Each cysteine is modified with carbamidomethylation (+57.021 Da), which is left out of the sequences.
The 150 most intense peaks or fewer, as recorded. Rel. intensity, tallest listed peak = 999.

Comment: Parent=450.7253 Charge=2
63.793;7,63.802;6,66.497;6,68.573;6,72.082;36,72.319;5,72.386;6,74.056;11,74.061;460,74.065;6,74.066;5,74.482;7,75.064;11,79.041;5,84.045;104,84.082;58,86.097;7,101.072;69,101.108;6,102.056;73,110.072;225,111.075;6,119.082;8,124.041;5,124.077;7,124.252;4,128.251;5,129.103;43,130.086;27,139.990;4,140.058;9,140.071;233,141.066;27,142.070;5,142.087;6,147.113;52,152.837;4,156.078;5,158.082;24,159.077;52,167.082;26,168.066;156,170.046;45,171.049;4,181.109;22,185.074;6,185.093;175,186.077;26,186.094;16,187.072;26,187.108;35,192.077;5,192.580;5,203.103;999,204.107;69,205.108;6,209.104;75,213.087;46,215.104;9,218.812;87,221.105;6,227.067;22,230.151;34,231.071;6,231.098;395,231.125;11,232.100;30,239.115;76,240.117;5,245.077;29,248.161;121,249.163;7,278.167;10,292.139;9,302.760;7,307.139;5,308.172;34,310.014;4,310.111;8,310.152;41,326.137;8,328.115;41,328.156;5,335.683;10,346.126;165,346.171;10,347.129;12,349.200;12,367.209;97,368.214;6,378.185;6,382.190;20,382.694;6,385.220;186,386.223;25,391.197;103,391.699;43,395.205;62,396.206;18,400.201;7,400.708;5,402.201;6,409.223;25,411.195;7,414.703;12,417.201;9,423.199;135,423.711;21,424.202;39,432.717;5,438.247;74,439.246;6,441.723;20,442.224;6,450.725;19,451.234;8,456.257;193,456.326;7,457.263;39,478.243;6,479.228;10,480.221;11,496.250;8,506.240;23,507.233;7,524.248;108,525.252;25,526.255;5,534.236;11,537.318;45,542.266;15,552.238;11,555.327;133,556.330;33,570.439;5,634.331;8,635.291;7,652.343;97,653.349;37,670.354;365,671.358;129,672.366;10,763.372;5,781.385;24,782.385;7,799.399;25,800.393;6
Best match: TEDVAHTK - 0.99
Chemical formula: C37H61N11O15
Precursor error: +1.3 ppm
Matched intensity: 76%
Bonds covered: 7 of 7
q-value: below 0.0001
Protein's organism: Drosophila melanogaster
Precursor neutral mass: 899.436 Da
Order not fixed by the main ion series: none
Annotation:
72.08	imm. V
74.06	a1
84.05	imm. E-H2O
84.08	imm. K-NH3
101.11	imm. K
102.06	imm. E
110.07	imm. H
111.08	imm. H isotope
129.10	y1-H2O
130.09	y1-NH3
147.11	y1
181.11	internal AH-CO
187.11	internal DV-CO
203.10	a2
204.11	a2 isotope
205.11	a2 2nd isotope
209.10	internal AH
213.09	b2-H2O
215.10	internal DV
221.11	internal HT-H2O
227.07	internal ED-H2O
230.15	y2-H2O
231.10	b2
232.10	b2 isotope
239.12	internal HT
240.12	internal HT isotope
245.08	internal ED
248.16	y2
249.16	y2 isotope
278.17	y5++
292.14	internal AHT-H2O
308.17	internal VAH
310.15	internal AHT
328.12	b3-H2O
335.68	y6++
346.13	b3
347.13	b3 isotope
367.21	y3-H2O
368.21	y3-H2O isotope
385.22	y3
386.22	y3 isotope
391.20	y7-H2O++
391.70	y7-H2O++ isotope
400.20	y7++
409.22	internal VAHT
423.20	internal DVAH
424.20	internal DVAH isotope
438.25	y4-H2O
441.72	p-H2O++
442.22	p-H2O++ isotope
450.73	p++
456.26	y4
457.26	y4 isotope
537.32	y5-H2O
555.33	y5
556.33	y5 isotope
652.34	y6-H2O
653.35	y6-H2O isotope
670.35	y6
671.36	y6 isotope
672.37	y6 2nd isotope
781.39	y7-H2O
782.39	y7-H2O isotope
799.40	y7

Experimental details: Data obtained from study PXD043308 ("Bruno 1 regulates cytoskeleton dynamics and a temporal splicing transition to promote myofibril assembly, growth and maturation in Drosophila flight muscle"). The biological material was derived from Drosophila melanogaster. Sample details: material: flight muscle. Digestion of the proteins employed trypsin. Acquisition details: instrument Q Exactive HF, fragmentation HCD.